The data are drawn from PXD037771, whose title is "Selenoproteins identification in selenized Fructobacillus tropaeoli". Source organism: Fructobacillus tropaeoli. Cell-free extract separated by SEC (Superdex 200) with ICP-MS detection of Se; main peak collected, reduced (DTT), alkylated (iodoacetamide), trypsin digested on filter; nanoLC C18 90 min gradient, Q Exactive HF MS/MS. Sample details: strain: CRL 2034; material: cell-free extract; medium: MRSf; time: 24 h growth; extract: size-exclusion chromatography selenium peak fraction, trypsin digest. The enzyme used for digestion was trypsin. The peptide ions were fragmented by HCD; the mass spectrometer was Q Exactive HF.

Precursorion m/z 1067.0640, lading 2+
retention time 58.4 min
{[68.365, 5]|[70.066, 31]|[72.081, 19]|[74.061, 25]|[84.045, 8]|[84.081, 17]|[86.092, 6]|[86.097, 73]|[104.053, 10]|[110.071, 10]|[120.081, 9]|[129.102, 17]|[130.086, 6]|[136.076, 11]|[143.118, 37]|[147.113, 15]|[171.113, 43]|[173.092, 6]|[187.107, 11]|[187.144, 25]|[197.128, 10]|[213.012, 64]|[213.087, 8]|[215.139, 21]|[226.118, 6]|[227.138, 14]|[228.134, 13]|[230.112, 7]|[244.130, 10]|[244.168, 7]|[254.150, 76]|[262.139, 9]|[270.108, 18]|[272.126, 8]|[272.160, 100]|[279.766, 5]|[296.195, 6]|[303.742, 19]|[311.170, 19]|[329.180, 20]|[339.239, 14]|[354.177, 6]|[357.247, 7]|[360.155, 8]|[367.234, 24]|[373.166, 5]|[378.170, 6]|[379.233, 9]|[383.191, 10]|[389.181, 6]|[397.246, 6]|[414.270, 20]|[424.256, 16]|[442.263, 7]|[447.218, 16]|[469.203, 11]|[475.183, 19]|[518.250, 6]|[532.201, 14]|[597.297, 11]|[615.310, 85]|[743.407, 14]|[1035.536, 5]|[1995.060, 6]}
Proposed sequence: GITLGPDFDYVLVKPAGQDK
Conf.: probable, 90%
Alternatives: none found
Elemental formula: C98H153N23O30
Precursor mass error: -0.9 ppm
Share of listed intensity explained: 74%
Cleavages seen: 9 of 19
From protein: Isoleucine--tRNA ligase (ileS, A0A3F3H804)
Organism: Fructobacillus tropaeoli
Observed mass: 2132.113 Da
Annotated peaks:
* 70.07 = P immonium
* 72.08 = V immonium
* 74.06 = T immonium
* 84.05 = Q-NH3 immonium
* 84.08 = K-NH3 immonium
* 86.10 = L/I immonium
* 120.08 = F immonium
* 129.10 = y1-H2O
* 130.09 = y1-NH3
* 136.08 = Y immonium
* 143.12 = a2
* 147.11 = y1
* 171.11 = b2
* 187.14 = internal IT-CO
* 197.13 = internal IT-H2O
* 213.09 = internal PD
* 215.14 = internal IT
* 226.12 = internal PAG
* 244.13 = y2-H2O
* 244.17 = a3
* 254.15 = b3-H2O
* 262.14 = y2
* 270.11 = internal GPD
* 272.16 = b3
* 354.18 = internal PAGQ
* 360.16 = internal PDF
* 367.23 = b4-H2O
* 373.17 = y3-NH3
* 383.19 = internal LGPD
* 414.27 = a5
* 424.26 = b5-H2O
* 442.26 = b5
* 447.22 = y4
* 469.20 = internal PAGQD
* 475.18 = internal PDFD
* 518.25 = y5
* 597.30 = y6-H2O
* 615.31 = y6
* 743.41 = y7